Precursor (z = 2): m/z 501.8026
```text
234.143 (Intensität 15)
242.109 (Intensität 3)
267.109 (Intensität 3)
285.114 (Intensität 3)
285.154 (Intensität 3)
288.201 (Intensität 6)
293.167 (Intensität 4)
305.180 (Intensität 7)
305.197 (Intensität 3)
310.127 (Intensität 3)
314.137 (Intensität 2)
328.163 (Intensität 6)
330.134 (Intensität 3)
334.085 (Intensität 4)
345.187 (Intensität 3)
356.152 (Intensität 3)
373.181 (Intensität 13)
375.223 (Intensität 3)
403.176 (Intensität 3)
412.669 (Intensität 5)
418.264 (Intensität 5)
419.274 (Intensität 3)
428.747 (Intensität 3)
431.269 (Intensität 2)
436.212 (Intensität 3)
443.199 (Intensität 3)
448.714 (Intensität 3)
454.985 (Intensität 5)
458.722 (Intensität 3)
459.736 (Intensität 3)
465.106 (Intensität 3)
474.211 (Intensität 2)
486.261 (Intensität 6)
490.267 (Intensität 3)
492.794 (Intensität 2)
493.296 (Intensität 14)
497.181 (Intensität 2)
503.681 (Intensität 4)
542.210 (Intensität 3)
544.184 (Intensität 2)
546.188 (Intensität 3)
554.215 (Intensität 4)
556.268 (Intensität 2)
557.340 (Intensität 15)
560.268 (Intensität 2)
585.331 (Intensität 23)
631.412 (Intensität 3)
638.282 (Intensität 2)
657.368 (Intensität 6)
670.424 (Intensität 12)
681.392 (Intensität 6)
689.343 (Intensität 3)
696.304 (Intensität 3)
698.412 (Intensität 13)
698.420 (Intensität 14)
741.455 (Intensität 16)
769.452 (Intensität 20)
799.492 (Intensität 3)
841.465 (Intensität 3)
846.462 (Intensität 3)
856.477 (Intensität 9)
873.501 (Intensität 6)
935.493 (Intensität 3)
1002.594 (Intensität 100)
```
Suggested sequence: RSEIVLASK (near certain)
PTMs: none
Molecular formula: C43H79N13O14
Precursor error: +3.7 ppm
Intensity explained: 63%
Bond coverage: 6 of 8
Protein's organism: Caulobacter vibrioides
Order not fixed by the main ion series: R1-E3
Peak labels: 1002.594 [prec]; 585.331 [b5]; 769.452 [b7]; 741.455 [y7-H2O]; 557.340 [a5]; 234.143 [y2]; 698.420 [b6]; 373.181 [b3]; 670.424 [a6]; 856.477 [b8]; 305.180 [y3]; 681.392 [b6-NH3]; 486.261 [b4]; 418.264 [y4]; 293.167 [b5++]; 345.187 [a3]; 428.747 [b8++]; 356.152 [b3-NH3]; 492.794 [prec-H2O++]

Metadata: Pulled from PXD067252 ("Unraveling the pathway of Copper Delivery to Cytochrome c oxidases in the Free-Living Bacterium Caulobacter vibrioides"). The sample is from Caulobacter vibrioides NA1000. The study examines how Caulobacter vibrioides delivers copper to its aa3-type and cbb3-type cytochrome c oxidases, including the roles of the FixI ATPase, the PccA chaperone, CtaG and the outer membrane receptor TccA. Label-free proteomics compared whole-cell proteomes of wild type and Cu-trafficking or oxidase mutants, and of cells grown aerobically or microaerobically in PYE medium. Sample details: strain: NA1000; material: whole cells. Proteolysis: trypsin. MS/MS acquired on timsTOF Pro.